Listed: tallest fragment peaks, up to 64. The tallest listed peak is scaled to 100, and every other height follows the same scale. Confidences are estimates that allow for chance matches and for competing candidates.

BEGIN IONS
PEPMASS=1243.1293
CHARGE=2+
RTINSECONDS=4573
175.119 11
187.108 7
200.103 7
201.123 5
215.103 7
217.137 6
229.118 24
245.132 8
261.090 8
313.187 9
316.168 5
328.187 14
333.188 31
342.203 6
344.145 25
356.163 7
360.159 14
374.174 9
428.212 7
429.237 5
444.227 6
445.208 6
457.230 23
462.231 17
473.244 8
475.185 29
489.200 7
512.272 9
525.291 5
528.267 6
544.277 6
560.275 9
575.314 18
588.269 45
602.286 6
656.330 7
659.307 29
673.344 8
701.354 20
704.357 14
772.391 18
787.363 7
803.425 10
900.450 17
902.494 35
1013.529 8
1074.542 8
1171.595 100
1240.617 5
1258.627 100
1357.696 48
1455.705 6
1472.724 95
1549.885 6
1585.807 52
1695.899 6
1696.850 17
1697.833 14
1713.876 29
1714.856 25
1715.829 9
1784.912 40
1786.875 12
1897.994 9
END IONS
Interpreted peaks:
  175.119 y1 +R
  333.188 y3 +GT
  462.231 y4 +E
  575.314 y5 +I
  704.357 y6 +E
  803.425 y7 +V
  902.494 y8 +V
  1074.542 y10 +GD
  1171.595 y11 +P
  1258.627 y12 +S
  1357.696 y13 +V
  1472.724 y14 +D
  1585.807 y15 +I
  1713.876 y16 +Q
  1784.912 y17 +A
  1897.994 y18 +L
  229.118 b2 +ID
  328.187 b3 +V
  457.230 b4 +E
  588.269 b5 +M
  701.354 b6 +L
  772.391 b7 +A
  900.450 b8 +Q
  1013.529 b9 +I
  445.208 y4-NH3
  1240.617 y12-H2O
  1455.705 y14-NH3
  1696.850 y16-NH3
  201.123 a2
  429.237 a4
  560.275 a5
  187.108 int VS
  200.103 int AQ
  215.103 int DV
  217.137 int ML-CO
  245.132 int ML
  261.090 int EM
  313.187 int LAQ
  316.168 int MLA
  342.203 int VEI
  344.145 int DVE
  356.163 int EML-H2O
  360.159 int VEM
  374.174 int EML
  428.212 int AQID
  444.227 int MLAQ
  473.244 int VEML
  475.185 int DVEM
Best hit: IDVEMLAQIDVSPGDVVEIEGTR
Chance of being right: 99%
Also possible: none
Mods: none
Theoretical neutral mass: 2484.2418 Da
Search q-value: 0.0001

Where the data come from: Conditions of this sample: organism: Metallosphaera javensis; material: whole cells; treatment: none (host monoculture). Enzyme used for proteolysis: trypsin. The spectra come from Orbitrap Exploris 480, and fragmentation was by HCD.